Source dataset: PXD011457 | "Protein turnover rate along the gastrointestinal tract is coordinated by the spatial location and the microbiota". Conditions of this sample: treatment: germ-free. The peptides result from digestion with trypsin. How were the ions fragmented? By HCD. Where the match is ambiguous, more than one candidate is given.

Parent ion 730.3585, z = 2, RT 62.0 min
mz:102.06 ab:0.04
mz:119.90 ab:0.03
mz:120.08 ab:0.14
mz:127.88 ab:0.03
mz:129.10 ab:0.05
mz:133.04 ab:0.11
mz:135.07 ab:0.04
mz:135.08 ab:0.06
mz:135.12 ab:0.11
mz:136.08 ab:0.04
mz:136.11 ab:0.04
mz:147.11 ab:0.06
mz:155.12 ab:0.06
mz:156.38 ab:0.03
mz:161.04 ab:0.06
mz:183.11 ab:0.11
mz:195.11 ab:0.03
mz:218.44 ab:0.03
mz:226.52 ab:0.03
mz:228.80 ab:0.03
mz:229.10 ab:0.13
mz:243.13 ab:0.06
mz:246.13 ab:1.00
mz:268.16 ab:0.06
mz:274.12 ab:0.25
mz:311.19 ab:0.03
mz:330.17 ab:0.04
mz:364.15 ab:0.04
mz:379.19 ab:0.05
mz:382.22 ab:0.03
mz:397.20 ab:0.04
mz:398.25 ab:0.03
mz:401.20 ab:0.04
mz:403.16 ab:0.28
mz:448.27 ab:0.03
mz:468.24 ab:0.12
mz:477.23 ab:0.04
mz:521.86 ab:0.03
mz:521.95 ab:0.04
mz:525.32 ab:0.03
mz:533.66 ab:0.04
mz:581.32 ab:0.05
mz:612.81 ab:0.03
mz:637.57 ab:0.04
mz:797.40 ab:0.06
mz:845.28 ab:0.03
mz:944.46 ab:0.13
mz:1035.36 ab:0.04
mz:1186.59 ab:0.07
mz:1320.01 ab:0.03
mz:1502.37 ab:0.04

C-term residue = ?
Lysine, symbol K.

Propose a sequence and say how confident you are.
C[+57.0215]LELFSELAEDK[+6.0201]
Reliability: very high
Could also be: none in contention

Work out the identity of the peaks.
imm. E (102.06) | imm. F (120.08) | a1 (133.04) | y1-H2O (135.12) | y1-NH3 (136.11) | LE internal (243.13) | a2 (246.13) | y2 (268.16) | b2 (274.12) | SEL internal (330.17) | FSE internal (364.15) | y3-H2O (379.19) | y3 (397.20) | SELA internal (401.20) | b3 (403.16) | y4 (468.24) | ELFS internal (477.23) | y5 (581.32) | y7 (797.40) | y8 (944.46) | y10 (1186.59)

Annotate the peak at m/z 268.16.
Ion y2 is the peak at m/z 268.16: the last 2 residues (DK), charge 1+.